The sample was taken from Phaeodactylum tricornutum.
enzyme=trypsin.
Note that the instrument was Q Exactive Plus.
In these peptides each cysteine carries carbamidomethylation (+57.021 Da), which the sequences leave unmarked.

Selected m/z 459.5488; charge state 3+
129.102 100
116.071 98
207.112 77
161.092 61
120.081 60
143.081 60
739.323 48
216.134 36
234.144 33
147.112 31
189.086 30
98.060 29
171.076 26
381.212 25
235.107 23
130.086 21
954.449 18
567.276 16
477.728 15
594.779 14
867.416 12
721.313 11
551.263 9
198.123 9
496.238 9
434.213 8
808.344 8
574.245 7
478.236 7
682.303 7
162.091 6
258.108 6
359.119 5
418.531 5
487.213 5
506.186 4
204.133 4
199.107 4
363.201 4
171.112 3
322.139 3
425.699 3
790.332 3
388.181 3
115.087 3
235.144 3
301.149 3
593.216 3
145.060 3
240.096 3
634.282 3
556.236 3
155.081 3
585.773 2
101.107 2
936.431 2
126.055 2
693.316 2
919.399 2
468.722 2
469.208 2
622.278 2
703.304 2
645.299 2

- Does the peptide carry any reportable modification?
  None.

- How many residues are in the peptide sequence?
  13 residues long.

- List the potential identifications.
  STSFSKGDADFSK
Confidence: confident, 99%

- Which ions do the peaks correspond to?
  147.112 -> y1, 234.144 -> y2, 381.212 -> y3, 496.238 -> y4, 567.276 -> y5, 682.303 -> y6, 739.323 -> y7, 867.416 -> y8, 434.213 -> y8 2+, 954.449 -> y9, 477.728 -> y9 2+, 551.263 -> y10 2+, 594.779 -> y11 2+, 645.299 -> y12 2+, 189.086 -> b2, 129.102 -> y1-H2O, 130.086 -> y1-NH3, 216.134 -> y2-H2O, 363.201 -> y3-H2O, 721.313 -> y7-H2O, 425.699 -> y8-NH3 2+, 936.431 -> y9-H2O, 468.722 -> y9-H2O 2+, 585.773 -> y11-H2O 2+, 171.076 -> b2-H2O, 258.108 -> b3-H2O, 161.092 -> a2, 207.112 -> SF-CO internal, 235.107 -> SF internal, 301.149 -> KGD internal, 322.139 -> SFS internal, 359.119 -> GDAD internal, 388.181 -> SKGD internal, 101.107 -> immonium K, 120.081 -> immonium F

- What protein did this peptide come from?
  Uncharacterized protein (PTTT1_LOCUS39312, A0A8J9TIT4), residues 191 to 203.

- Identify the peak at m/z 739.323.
  m/z 739.323 corresponds to y7, i.e. the last 7 residues (GDADFSK), charge 1+.

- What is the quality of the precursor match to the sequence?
  That is an error of -0.7 ppm, since the calculated m/z is 459.5491.